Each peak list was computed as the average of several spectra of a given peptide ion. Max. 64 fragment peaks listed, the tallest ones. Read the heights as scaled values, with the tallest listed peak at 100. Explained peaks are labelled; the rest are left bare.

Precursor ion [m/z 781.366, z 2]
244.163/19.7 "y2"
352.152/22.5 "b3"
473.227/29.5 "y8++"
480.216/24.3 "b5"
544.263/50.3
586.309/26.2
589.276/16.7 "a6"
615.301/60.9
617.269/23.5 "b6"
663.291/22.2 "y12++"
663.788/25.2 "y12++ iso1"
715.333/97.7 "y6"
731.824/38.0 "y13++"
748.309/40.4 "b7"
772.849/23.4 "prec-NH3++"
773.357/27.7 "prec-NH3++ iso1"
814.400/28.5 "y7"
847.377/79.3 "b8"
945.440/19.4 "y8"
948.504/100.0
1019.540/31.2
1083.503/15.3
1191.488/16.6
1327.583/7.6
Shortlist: {"VHN(deam)AGHMVPMDQPK": "99%"}
Modified residues: deamidation on N3 | Molecular formula: C66H104N20O20S2 | Explained intensity: 64% | Cleavages seen: 8 of 13

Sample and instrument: Organism of origin: Zea mays. Fragmentation was done with CID.